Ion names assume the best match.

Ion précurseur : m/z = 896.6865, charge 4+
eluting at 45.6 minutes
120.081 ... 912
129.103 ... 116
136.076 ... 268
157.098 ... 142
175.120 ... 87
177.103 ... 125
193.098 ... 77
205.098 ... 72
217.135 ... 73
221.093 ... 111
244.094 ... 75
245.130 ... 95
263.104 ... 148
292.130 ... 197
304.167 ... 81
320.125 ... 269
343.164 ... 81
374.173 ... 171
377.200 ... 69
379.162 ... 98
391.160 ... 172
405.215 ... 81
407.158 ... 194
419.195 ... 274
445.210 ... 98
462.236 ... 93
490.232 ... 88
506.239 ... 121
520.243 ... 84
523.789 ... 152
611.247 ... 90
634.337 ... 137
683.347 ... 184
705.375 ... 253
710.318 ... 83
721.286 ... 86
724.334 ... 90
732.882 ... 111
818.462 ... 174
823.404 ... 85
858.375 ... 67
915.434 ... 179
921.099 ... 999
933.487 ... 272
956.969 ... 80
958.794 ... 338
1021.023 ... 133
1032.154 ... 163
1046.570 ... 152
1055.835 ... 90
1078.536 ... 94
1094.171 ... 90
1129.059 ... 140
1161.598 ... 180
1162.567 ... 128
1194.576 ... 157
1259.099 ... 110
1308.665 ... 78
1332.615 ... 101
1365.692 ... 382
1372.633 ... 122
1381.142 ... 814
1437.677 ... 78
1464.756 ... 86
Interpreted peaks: y1 (175.120); y3 (377.200); y4 (506.239); y5 (634.337); y6 (705.375); y7 (818.462); y8 (933.487); y9 (1046.570); y9(2+) (523.789); y10 (1161.598); y11 (1308.665); y12 (1365.692); y12(2+) (683.347); y13 (1464.756); y13(2+) (732.882); y17(2+) (956.969); y18(2+) (1021.023); y19(2+) (1078.536); y20(2+) (1129.059); y21(2+) (1194.576); y22(2+) (1259.099); y24(2+) (1381.142); y24(3+) (921.099); y25(3+) (958.794); y27(3+) (1032.154); y28(3+) (1055.835); b2 (157.098); b3 (304.167); b4 (419.195); b5 (490.232); b7 (710.318); b8 (823.404); y24-NH3(2+) (1372.633); a2 (129.103); a5 (462.236); int(GF-CO) (177.103); int(GY-CO) (193.098); int(GF) (205.098); int(PF-CO) (217.135); int(GY) (221.093); int(DAG) (244.094); int(PF) (245.130); int(FD) (263.104); int(AGY) (292.130); int(GFD) (320.125); int(PFE) (374.173); int(GFDA) (391.160); int(AGYL) (405.215); int(DAGY) (407.158); int(PFEMTD) (721.286); imm(F) (120.081); imm(Y) (136.076)
Match: VGFDAGYLPFEMTDKNGNYVGFDIDIAKEMAR
Probability correct: 0.99
Lower-ranked matches: none close
Mass error: +10.3 ppm | Share of listed intensity explained: 89% | Cleavages seen: 24 of 31 | Protein: Amino acid ABC transporter, periplasmic amino acid-binding protein (DVU_0966, Q72DG3) | Protein positions: 44-75 | Precursor neutral mass: 3582.717 Da | Residues whose order the peaks leave open: V1-G2, G6-Y7, P9-F10, N16-Y19, M30-A31

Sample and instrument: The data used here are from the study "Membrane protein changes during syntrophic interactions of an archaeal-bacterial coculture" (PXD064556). The study covers Nitratidesulfovibrio vulgaris str. Hildenborough and Methanococcus maripaludis S2. Sample details: material: whole cells; medium: CCMA medium, anaerobic, 37 °C; time: stationary phase. The proteins underwent trypsin digestion. Which instrument and fragmentation? Orbitrap Exploris 480 and HCD.